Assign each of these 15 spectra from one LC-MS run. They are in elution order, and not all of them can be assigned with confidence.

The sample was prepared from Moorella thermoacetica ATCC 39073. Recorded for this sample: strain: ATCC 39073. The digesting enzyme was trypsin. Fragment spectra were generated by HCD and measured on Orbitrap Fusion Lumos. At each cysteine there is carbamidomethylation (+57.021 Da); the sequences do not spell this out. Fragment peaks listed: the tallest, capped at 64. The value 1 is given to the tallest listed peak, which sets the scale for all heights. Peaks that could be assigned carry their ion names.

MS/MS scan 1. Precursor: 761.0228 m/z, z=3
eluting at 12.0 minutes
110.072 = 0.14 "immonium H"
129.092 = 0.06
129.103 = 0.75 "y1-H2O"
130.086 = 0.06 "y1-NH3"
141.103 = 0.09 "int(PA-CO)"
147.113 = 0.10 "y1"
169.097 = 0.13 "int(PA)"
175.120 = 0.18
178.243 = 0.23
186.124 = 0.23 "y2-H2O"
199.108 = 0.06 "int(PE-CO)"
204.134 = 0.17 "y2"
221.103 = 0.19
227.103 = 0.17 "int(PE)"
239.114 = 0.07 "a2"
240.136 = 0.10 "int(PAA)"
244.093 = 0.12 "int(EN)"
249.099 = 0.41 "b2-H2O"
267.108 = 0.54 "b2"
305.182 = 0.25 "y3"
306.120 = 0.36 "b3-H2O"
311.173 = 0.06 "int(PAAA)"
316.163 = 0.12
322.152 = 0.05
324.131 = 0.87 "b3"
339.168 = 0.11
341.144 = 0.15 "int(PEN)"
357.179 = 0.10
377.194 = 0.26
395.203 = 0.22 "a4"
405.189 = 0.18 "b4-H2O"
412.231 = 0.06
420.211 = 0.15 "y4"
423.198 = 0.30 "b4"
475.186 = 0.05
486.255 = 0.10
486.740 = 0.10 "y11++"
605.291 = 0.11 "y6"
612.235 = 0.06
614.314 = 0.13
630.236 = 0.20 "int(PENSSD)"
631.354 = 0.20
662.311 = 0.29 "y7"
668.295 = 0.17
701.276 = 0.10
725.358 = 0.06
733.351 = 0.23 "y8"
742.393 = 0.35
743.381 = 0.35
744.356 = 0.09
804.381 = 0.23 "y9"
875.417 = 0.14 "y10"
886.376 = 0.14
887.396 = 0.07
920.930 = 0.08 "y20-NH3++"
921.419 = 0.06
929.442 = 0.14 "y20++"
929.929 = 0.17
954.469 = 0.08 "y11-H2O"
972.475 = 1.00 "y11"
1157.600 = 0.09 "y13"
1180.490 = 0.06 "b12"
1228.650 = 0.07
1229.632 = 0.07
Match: EHGVPENSSDAGKPAAAGGQDTGK as its M+1 isotope (prob. 0.99)
Intensity explained: 70%

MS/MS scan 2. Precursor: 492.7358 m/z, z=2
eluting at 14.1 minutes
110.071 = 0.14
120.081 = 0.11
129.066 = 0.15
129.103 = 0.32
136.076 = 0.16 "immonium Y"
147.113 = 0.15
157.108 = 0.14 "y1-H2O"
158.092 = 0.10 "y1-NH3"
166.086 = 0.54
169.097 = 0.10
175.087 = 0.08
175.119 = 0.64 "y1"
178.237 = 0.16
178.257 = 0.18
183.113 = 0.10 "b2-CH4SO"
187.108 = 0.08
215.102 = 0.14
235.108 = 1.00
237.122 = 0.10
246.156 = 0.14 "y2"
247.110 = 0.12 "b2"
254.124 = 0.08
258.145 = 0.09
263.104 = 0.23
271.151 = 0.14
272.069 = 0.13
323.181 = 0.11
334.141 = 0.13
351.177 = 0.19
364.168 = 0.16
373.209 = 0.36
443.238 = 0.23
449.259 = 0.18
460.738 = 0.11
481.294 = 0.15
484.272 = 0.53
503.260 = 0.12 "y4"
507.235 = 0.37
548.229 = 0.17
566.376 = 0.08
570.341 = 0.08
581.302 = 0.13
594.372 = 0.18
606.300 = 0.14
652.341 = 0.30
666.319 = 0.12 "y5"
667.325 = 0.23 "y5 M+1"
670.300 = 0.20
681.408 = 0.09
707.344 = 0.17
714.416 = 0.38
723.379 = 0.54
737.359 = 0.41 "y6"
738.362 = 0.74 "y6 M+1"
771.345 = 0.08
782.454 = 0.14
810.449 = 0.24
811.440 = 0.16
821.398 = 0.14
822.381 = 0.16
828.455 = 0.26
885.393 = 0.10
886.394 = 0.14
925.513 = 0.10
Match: VM[+15.9949]AYQEAR as its M+1 isotope (prob. 0.85)
Intensity explained: 23%

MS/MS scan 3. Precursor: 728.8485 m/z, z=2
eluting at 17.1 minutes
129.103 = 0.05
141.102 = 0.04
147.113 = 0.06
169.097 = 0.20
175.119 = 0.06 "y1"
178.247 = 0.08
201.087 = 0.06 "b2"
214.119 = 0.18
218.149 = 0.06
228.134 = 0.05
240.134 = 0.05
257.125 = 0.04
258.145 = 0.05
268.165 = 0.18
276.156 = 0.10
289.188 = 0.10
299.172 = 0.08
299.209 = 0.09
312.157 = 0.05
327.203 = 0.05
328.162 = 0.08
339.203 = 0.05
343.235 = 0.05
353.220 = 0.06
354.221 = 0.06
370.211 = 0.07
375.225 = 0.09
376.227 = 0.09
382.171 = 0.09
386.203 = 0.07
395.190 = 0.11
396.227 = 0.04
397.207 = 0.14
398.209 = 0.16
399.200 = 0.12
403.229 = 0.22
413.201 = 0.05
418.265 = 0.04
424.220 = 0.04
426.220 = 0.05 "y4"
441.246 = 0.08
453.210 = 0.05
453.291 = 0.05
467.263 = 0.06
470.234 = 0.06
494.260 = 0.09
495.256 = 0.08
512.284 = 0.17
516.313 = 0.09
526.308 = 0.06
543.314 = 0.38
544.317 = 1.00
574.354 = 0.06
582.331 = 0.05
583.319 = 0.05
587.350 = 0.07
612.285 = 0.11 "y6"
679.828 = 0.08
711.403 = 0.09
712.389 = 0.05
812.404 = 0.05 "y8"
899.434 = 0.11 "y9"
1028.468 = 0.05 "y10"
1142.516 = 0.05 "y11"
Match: EALNESTVGEGGHR as its M+1 isotope (prob. 0.90)
Intensity explained: 9%

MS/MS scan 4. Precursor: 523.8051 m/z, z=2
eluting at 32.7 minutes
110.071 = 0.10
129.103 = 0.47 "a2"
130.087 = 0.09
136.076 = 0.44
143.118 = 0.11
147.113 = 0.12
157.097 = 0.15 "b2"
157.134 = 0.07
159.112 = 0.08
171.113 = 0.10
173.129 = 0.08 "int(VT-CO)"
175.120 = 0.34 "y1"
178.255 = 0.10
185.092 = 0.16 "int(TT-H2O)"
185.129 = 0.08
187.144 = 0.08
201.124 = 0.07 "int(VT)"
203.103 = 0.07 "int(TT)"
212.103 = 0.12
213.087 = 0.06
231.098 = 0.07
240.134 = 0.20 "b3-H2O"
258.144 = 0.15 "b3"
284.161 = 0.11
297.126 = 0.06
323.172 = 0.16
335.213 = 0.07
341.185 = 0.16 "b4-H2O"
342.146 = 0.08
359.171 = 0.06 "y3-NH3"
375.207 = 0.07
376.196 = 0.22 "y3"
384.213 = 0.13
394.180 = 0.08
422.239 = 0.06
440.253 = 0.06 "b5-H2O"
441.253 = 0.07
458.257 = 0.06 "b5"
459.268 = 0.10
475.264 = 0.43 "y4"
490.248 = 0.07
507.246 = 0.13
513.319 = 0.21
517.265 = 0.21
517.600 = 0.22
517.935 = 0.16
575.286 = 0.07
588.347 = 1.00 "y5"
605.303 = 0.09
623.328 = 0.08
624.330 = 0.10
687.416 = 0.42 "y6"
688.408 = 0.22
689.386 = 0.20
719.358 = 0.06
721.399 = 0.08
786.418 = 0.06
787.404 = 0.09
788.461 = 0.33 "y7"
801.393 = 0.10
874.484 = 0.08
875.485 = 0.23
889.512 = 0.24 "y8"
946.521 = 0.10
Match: GVTTVLVSNR as its M+1 isotope (prob. 0.99)
Intensity explained: 48%

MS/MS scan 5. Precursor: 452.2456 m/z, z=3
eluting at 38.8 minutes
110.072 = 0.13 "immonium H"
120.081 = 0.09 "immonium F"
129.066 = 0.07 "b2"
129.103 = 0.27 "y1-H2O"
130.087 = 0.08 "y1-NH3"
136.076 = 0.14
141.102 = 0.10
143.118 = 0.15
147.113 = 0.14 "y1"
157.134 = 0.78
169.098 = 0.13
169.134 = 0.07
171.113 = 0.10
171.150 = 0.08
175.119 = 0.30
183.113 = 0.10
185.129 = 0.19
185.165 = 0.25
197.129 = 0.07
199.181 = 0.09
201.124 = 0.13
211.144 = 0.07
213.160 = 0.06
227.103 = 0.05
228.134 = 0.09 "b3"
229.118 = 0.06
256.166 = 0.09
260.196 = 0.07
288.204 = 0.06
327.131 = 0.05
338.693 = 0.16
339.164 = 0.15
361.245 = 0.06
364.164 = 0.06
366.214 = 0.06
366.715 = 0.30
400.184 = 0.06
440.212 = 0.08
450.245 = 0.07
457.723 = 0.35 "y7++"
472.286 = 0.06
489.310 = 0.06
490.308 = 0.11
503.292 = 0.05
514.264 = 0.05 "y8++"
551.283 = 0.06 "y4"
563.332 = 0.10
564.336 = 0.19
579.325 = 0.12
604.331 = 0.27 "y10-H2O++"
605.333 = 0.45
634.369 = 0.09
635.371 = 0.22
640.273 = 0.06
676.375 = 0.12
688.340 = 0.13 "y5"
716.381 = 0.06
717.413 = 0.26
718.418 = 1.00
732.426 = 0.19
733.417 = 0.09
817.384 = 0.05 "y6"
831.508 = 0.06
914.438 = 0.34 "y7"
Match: AGVVIPEHFEQK as its M+1 isotope (prob. 0.99)
Intensity explained: 22%

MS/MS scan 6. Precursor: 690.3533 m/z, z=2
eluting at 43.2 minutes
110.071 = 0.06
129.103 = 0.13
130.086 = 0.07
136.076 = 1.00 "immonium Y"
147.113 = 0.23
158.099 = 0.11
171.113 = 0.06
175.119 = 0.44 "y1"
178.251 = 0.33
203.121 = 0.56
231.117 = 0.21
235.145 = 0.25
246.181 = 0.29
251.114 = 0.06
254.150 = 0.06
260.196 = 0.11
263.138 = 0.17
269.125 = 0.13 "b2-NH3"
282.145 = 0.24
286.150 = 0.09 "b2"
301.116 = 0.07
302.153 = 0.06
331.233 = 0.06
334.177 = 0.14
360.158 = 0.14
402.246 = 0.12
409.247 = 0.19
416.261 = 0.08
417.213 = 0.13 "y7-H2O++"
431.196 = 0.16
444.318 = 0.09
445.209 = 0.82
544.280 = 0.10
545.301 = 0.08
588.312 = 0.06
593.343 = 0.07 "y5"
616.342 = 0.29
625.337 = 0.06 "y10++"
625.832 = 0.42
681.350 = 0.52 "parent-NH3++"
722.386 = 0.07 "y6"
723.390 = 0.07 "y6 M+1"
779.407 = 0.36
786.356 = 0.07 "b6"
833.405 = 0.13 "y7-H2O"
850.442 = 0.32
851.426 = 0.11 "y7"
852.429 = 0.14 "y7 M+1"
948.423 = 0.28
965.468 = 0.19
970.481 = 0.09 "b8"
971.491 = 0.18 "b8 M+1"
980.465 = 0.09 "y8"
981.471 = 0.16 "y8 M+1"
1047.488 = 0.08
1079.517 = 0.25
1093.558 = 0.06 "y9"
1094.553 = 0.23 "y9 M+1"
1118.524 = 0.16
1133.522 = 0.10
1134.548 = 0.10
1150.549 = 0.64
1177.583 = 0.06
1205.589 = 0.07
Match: ERIEEELAYAR as its M+1 isotope (prob. 0.99)
Intensity explained: 31%

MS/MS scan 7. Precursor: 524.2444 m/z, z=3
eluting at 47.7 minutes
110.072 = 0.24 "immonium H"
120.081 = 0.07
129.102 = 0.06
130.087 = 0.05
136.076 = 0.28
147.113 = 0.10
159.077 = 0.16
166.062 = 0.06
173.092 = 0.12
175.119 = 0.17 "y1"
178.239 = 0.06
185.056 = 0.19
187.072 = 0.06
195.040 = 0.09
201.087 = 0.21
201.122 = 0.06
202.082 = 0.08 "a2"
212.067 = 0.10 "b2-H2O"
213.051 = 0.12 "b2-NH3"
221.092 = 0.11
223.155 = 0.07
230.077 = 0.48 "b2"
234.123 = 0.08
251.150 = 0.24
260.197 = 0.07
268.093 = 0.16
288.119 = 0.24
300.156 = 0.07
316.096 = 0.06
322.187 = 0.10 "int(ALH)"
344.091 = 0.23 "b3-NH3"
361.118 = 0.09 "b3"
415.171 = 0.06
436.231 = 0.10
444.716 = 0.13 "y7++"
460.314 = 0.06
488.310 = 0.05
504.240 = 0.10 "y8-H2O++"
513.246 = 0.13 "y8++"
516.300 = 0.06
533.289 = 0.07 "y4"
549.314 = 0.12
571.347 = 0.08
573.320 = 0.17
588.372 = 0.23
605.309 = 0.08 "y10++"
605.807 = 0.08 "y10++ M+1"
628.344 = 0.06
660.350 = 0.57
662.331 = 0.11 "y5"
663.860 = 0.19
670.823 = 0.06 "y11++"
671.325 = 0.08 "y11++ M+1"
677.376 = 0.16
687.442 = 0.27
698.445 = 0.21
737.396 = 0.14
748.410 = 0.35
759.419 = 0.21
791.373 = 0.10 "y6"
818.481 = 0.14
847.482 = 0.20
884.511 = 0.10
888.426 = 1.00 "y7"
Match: DNMALHPEEMVQR as its M+1 isotope (prob. 0.99)
Intensity explained: 36%

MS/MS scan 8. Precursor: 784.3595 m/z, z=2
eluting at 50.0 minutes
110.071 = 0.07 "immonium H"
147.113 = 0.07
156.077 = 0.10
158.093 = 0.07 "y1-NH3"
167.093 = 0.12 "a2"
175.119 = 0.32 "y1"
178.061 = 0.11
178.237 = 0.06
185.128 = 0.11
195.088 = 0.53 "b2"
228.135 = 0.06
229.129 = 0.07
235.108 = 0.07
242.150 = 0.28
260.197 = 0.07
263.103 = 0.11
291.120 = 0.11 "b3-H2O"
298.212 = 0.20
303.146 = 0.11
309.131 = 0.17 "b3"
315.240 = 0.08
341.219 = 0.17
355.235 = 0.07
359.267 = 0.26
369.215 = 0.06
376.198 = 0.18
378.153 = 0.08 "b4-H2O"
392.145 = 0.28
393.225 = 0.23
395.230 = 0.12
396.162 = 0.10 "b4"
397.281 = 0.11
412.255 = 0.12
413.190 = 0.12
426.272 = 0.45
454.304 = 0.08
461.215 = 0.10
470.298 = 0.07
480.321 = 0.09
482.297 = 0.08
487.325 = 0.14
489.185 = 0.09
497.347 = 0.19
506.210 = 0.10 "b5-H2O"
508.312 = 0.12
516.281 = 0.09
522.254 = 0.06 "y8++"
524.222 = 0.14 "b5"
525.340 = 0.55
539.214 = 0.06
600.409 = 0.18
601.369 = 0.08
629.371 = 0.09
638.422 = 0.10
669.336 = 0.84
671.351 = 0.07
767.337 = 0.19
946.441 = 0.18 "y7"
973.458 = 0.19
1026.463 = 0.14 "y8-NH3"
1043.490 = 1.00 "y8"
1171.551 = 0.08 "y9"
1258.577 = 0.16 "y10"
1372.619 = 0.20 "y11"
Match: GHNSQPPGMWWNR as its M+1 isotope (prob. 0.99)
Intensity explained: 34%

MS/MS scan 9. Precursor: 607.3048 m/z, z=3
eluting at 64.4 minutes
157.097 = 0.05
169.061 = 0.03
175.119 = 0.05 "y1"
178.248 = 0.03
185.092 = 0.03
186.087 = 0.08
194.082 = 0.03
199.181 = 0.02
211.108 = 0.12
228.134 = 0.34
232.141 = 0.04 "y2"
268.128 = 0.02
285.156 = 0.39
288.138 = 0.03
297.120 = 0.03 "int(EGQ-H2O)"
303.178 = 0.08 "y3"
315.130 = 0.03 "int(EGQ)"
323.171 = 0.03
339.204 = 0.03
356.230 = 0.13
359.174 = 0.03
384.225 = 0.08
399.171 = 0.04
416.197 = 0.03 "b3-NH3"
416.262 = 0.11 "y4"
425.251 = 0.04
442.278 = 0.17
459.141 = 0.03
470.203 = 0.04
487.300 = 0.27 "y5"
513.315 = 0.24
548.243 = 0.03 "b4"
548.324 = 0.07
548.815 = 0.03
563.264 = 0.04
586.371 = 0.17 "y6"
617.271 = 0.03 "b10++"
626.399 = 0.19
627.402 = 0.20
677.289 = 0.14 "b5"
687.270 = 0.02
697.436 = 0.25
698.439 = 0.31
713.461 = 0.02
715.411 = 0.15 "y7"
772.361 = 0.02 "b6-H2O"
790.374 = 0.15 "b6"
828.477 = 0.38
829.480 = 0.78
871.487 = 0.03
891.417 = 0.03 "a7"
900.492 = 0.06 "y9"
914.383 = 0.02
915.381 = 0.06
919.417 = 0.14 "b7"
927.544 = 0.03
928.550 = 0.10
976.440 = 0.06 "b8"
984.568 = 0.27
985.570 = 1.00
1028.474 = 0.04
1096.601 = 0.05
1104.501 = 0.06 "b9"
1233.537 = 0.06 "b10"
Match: ERFDELEGQEVALAGR as its M+1 isotope (prob. 0.99)
Intensity explained: 23%

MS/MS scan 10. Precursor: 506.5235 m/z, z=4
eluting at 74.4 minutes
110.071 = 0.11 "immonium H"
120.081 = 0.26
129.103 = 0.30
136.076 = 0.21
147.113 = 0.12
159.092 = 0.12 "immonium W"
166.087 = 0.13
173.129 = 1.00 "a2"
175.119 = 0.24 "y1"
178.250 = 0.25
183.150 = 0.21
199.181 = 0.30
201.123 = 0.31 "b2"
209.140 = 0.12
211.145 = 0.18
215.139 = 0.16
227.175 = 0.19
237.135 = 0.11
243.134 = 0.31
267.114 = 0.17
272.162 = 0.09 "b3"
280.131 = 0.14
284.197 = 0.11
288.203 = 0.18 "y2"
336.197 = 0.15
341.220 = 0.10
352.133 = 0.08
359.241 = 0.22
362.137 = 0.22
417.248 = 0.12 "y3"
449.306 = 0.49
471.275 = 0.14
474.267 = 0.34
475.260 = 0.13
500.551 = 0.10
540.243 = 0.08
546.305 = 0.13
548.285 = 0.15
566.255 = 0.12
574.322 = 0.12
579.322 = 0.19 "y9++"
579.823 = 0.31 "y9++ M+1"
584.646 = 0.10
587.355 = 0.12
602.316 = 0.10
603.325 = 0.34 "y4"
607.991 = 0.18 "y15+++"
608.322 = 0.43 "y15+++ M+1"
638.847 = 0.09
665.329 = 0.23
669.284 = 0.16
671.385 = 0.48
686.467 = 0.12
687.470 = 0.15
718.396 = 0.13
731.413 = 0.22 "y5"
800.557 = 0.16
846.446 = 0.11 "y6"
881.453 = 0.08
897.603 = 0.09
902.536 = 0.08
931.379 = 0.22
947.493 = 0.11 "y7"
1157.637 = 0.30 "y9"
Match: TVADLEHVPLTDKWELR as its M+1 isotope (prob. 0.99)
Intensity explained: 35%

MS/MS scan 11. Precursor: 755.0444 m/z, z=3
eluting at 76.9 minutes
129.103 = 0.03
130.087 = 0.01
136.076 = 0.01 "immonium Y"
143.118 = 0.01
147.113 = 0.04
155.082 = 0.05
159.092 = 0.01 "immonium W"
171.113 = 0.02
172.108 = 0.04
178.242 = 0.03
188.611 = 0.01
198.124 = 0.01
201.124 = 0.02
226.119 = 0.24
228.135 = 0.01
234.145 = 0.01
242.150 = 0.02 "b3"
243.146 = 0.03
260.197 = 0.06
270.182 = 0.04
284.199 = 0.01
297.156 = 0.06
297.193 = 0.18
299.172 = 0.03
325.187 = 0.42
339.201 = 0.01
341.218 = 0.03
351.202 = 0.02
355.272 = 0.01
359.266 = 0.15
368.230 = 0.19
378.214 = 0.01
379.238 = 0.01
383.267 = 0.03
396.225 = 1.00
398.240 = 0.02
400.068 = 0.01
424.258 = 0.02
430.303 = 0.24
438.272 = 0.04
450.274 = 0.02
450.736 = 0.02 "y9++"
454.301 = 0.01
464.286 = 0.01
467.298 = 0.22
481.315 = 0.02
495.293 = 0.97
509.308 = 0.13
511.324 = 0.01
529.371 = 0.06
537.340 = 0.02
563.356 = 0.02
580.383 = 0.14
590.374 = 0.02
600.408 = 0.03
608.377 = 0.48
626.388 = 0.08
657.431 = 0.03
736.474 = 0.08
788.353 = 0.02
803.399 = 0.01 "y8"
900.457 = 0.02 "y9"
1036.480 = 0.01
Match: AAVLNAYTDTGVWPPSSTAQGR as its M+1 isotope (prob. 0.35)

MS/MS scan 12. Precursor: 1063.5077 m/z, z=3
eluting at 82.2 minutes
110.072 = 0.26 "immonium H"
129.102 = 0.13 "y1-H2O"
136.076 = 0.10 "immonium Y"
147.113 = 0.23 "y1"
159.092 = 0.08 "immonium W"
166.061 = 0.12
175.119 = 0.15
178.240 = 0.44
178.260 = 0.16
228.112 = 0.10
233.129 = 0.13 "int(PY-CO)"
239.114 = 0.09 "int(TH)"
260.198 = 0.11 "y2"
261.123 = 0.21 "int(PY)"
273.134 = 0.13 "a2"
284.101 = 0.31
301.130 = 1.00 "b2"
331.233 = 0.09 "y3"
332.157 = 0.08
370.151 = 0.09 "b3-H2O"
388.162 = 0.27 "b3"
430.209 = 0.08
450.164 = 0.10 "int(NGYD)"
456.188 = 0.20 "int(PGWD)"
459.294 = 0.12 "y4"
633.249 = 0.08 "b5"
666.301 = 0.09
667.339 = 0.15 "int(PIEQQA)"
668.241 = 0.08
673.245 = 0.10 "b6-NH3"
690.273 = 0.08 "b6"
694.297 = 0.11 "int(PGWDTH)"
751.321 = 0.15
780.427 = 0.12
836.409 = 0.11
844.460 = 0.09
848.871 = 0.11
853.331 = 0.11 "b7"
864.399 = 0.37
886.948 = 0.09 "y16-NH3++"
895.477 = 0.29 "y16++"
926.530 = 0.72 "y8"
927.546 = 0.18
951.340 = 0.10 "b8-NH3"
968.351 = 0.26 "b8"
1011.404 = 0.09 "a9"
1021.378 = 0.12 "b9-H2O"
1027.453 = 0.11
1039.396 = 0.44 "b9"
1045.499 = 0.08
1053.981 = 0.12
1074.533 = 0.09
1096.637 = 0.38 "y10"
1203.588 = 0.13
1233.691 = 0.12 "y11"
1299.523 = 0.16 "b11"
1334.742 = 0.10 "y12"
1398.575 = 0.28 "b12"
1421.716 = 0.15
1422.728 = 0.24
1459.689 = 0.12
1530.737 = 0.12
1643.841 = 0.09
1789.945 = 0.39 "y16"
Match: YHSMNGYDAPYVPGWDTHGLPIEQQAIK as its M+1 isotope (prob. 0.99)
Intensity explained: 65%

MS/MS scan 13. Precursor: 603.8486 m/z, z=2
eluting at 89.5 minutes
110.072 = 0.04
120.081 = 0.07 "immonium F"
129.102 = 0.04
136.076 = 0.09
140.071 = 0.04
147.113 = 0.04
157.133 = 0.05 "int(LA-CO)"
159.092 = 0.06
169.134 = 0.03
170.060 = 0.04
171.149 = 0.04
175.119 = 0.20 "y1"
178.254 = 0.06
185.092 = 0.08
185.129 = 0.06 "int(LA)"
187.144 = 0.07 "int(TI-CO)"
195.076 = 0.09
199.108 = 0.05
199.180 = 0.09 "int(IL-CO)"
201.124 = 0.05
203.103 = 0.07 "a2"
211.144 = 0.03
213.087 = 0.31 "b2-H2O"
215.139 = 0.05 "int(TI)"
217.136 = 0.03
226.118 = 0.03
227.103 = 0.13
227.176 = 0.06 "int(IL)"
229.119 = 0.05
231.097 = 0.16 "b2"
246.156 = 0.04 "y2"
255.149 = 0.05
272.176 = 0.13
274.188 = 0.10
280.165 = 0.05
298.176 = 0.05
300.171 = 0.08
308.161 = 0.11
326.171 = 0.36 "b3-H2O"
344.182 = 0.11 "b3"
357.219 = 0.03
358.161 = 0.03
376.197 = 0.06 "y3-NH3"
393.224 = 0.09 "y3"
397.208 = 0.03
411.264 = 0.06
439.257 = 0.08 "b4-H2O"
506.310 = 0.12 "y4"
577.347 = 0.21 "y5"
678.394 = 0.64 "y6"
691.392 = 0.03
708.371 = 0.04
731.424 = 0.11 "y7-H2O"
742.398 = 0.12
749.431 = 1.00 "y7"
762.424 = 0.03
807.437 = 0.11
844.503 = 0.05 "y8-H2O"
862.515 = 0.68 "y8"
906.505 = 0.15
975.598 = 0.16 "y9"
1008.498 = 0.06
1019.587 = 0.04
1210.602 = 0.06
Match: ETILATALFAR as its M+1 isotope (prob. 0.99)
Intensity explained: 67%

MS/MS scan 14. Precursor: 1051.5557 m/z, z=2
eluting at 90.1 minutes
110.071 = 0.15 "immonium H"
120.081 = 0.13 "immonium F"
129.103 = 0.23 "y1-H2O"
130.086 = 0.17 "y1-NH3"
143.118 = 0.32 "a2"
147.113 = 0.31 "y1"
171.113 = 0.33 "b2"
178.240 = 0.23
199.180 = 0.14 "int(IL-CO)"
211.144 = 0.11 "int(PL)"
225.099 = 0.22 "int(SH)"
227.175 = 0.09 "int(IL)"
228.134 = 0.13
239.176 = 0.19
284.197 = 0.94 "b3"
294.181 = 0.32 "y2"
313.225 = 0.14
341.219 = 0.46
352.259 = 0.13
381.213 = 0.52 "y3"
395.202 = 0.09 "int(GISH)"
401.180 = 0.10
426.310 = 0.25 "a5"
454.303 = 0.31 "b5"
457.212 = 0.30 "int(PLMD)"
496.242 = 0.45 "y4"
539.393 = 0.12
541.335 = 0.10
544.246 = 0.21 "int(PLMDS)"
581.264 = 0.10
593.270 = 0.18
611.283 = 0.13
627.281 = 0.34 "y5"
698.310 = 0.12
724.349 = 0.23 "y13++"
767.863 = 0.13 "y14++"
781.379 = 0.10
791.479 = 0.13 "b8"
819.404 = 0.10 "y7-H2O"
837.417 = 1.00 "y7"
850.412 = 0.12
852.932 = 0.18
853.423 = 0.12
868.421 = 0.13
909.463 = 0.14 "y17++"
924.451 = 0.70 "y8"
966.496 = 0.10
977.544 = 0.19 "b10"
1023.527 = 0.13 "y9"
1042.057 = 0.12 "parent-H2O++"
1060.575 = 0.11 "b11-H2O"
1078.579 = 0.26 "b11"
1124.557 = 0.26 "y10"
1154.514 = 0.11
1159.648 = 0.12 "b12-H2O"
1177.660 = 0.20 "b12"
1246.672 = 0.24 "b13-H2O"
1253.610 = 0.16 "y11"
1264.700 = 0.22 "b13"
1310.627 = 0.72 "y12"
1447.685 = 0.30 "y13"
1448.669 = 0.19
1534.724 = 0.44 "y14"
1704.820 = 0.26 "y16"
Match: GILIGISHGETVSPLMDSFK as its M+1 isotope (prob. 0.99)
Intensity explained: 79%

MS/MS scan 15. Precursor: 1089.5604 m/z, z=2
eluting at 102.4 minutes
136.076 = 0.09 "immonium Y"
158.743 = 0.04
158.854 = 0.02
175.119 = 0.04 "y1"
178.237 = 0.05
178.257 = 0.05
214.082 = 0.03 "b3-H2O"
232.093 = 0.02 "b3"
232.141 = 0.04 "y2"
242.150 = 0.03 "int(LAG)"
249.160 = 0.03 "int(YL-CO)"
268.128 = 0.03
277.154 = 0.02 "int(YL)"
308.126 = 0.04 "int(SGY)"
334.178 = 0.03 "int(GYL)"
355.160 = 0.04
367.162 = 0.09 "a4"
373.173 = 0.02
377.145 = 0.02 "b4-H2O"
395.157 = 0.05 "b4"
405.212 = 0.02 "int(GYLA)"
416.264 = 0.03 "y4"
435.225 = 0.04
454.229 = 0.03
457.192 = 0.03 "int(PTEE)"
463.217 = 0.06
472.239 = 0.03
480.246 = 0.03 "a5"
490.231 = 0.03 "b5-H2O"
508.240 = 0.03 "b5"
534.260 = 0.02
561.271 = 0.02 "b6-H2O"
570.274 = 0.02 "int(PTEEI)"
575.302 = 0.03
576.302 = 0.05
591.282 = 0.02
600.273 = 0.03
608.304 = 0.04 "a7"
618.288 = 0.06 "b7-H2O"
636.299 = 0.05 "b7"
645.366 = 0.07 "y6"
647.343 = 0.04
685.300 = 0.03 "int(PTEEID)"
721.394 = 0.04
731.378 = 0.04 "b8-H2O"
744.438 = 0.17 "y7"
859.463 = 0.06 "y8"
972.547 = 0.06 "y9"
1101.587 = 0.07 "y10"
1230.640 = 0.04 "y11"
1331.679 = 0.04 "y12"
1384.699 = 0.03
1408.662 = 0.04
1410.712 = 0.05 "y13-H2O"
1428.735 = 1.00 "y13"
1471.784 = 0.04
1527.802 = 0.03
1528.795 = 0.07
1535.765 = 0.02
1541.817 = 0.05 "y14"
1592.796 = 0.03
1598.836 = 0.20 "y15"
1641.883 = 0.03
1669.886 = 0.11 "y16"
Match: SSGYLAGLPTEEIDVTQALGR as its M+1 isotope (prob. 0.99)
Intensity explained: 76%